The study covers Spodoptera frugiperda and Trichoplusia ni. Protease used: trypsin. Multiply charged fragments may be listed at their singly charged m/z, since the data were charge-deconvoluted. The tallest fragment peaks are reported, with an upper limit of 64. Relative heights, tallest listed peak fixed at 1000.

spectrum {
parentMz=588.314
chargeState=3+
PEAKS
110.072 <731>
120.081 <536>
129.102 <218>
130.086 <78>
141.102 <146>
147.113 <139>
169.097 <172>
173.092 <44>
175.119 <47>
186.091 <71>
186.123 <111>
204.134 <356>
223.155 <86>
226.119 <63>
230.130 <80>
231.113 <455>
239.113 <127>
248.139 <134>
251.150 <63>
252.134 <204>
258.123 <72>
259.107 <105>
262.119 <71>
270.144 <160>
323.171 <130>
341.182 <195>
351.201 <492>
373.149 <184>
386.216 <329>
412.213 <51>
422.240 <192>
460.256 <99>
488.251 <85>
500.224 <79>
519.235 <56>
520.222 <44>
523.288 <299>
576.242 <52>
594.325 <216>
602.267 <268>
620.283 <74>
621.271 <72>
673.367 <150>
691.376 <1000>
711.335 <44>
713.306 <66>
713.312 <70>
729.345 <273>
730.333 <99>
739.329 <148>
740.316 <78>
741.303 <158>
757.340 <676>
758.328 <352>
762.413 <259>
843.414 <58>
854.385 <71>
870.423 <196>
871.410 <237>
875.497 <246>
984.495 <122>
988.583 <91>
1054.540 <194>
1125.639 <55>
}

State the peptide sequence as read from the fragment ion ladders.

The precursor ion (m/z 588.314, charge 3+) has a neutral mass of 1761.920 Da.

Beginning at water plus a proton (19.018), read the y ions from the C-terminus:
y1 147.113: +128.095 = K
y2 204.134: +57.021 = G
y3 351.201: +147.067 = F
y4 422.240: +71.039 = A
y5 523.288: +101.048 = T
y6 594.325: +71.037 = A
y7 691.376: +97.051 = P
y8 762.413: +71.037 = A
y9 875.497: +113.084 = L/I
y10 988.583: +113.086 = L/I
y11 1125.639: +137.056 = H
From the last y ion up to MH+: 637.29 = a gap (residues unknown)

Together the steps give <637.29>HLLAPATAFGK, with each open stretch written as its mass. Read L as L or I.

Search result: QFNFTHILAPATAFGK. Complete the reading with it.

637.29: QFNFT, 637.286 by calculation
Calculated mass 1761.920 Da; observed 1761.920 Da.

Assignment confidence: 0.99
Peak identities: imm(H) 110.072; imm(F) 120.081; y1-H2O 129.102; y1-NH3 130.086; internal AP-CO 141.102; y1 147.113; internal AP 169.097; internal AT 173.092; y2-H2O 186.123; y2 204.134; internal HI-CO 223.155; internal TH 239.113; a2 248.139; internal HI 251.150; internal PAT-H2O 252.134; b2-H2O 258.123; b2-NH3 259.107; internal FN 262.119; internal PAT 270.144; internal APAT 341.182; y3 351.201; b3-NH3 373.149; y4 422.240; internal PATAF 488.251; internal NFTH 500.224; b4-H2O 519.235; b4-NH3 520.222; y5 523.288; y6 594.325; b5-H2O 620.283; b5-NH3 621.271; y7-H2O 673.367; y7 691.376; b6-H2O 757.340; b6-NH3 758.328; y8 762.413; b7-H2O 870.423; b7-NH3 871.410; y9 875.497; b8-NH3 984.495; y10 988.583; b9-H2O 1054.540; y11 1125.639